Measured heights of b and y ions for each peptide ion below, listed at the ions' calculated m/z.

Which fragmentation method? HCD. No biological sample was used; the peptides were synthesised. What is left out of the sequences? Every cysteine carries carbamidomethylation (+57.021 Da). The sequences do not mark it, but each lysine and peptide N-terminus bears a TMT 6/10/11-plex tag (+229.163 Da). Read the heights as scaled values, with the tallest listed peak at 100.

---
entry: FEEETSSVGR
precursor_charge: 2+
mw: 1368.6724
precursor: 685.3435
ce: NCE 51
Mz: [175.119,232.140,331.209,377.239,418.241,505.273,506.281,606.321,635.324,735.363,764.366,864.406,865.414,952.446,993.448]
ab: [100,29,12,56,12,14,86,15,89,6,57,6,14,3,3]
annotation: ["y1+","y2+","y3+","b1+","y4+","y5+","b2+","y6+","b3+","y7+","b4+","y8+","b5+","b6+","y9+"]

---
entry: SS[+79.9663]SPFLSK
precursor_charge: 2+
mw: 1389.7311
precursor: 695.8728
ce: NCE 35
Mz: [317.202,376.276,410.760,463.308,484.201,571.233,576.392,723.460,815.354,820.513,907.545,928.438]
ab: [61,55,3,78,25,10,37,13,4,100,57,4]
annotation: ["b1+","y1+","y5++","y2+","b2+","b3+","y3+","y4+","b5+","y5+","y6+","b6+"]

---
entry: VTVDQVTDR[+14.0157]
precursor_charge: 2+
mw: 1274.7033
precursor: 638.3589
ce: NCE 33
Mz: [189.135,304.162,329.239,405.209,430.286,504.278,529.355,632.336,644.382,747.363,772.440,846.432,871.509,947.479,972.556,1087.583]
ab: [100,4,43,3,14,3,12,55,66,10,19,8,14,33,5,33]
annotation: ["y1+","y2+","b1+","y3+","b2+","y4+","b3+","y5+","b4+","y6+","b5+","y7+","b6+","y8+","b7+","b8+"]

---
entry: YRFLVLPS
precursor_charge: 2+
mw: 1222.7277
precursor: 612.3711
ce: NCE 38
Mz: [203.103,316.187,393.234,405.247,454.781,511.323,549.335,559.850,696.403,809.487,908.556,1021.640]
ab: [100,7,1,21,47,43,3,7,2,10,33,22]
annotation: ["y2+","y3+","b1+","b4++","b5++","b6++","b2+","b7++","b3+","b4+","b5+","b6+"]

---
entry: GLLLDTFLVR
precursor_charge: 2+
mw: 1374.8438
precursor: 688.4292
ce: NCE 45
Mz: [175.119,274.187,287.192,387.271,400.276,513.360,534.340,626.444,635.388,741.471,750.414,842.518,863.499,976.583,989.587]
ab: [100,13,51,7,55,53,6,17,46,50,3,16,3,2,4]
annotation: ["y1+","y2+","b1+","y3+","b2+","b3+","y4+","b4+","y5+","b5+","y6+","b6+","y7+","y8+","b7+"]

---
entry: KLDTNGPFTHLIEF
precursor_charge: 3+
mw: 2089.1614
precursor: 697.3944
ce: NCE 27
Mz: [166.086,295.129,408.213,408.273,515.818,521.297,544.329,658.356,666.390,716.914,785.443,841.985,898.527]
ab: [6,6,6,36,6,3,12,6,27,100,55,18,3]
annotation: ["y1+","y2+","y3+","b3++","b5++","y4+","b6++","y5+","b8++","b9++","b10++","b11++","b12++"]

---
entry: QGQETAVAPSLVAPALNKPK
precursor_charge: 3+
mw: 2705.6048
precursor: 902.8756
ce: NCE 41
Mz: [358.229,376.276,415.250,415.797,472.818,473.328,529.360,543.309,564.879,613.405,648.924,672.351,698.458,773.399,830.586,844.436,943.505,1014.542,1057.713,1128.750,1198.627,1225.803,1296.840,1311.711,1395.909,1410.779]
ab: [21,16,10,3,4,82,6,24,2,27,9,33,1,40,9,100,66,57,6,4,7,23,8,3,2,2]
annotation: ["b1+","y1+","b2+","y3++","y4++","y2+","y5++","b3+","y6++","y7++","y8++","b4+","y9++","b5+","y3+","b6+","b7+","b8+","y5+","y6+","b10+","y7+","y8+","b11+","y9+","b12+"]

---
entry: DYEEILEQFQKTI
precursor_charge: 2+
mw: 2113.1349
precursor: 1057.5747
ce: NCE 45
Mz: [345.197,508.260,590.407,637.303,718.466,766.346,865.534,879.430,992.514,1121.556,1235.720,1249.615]
ab: [79,23,14,52,6,100,6,37,16,13,3,5]
annotation: ["b1+","b2+","y3+","b3+","y4+","b4+","y5+","b5+","b6+","b7+","y8+","b8+"]

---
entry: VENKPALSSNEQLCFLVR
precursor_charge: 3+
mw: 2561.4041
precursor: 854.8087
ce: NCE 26
Mz: [175.119,329.239,458.281,465.295,549.340,605.882,649.398,692.914,694.370,749.935,814.456,817.422,878.486,935.028,935.513,1015.043,1053.072,1088.577,1117.594,1194.654,1352.663]
ab: [42,14,31,95,36,100,40,36,24,27,58,18,37,32,32,22,16,21,19,30,18]
annotation: ["y1+","b1+","b2+","b4++","b6++","b7++","b8++","b9++","y5+","b10++","b11++","y14++","b12++","b13++","y7+","b14++","y16++","b15++","y17++","b17++","y11+"]

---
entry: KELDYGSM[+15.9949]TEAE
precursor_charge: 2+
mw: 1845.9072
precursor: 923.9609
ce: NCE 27
Mz: [148.060,219.098,348.140,449.188,582.837,587.428,596.223,626.353,699.871,716.471,750.394,814.916,829.555,850.434,903.340,944.582,1107.645,1164.667,1251.698,1398.734,1499.782,1628.824]
ab: [2,6,2,5,4,4,1,12,22,5,26,100,6,69,8,27,6,5,5,2,1,1]
annotation: ["y1+","y2+","y3+","y4+","b6++","b1+","y5+","b7++","b8++","b2+","b9++","b10++","b3+","b11++","y8+","b4+","b5+","b6+","b7+","b8+","b9+","b10+"]

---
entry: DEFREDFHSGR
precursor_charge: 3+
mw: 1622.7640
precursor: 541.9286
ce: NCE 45
Mz: [175.119,228.619,232.140,319.172,345.197,389.208,453.730,456.231,474.240,502.239,511.243,575.773,584.777,603.300,621.308,640.294,653.307,718.327,725.333,847.369,906.452,1021.479]
ab: [73,13,17,53,68,16,6,35,75,5,100,13,12,63,24,10,3,14,2,21,2,5]
annotation: ["y1+","y4++","y2+","y3+","b1+","b4++","b5++","y4+","b2+","y8++","b6++","y9++","b7++","y5+","b3+","y10++","b8++","y6+","b10++","y7+","b5+","b6+"]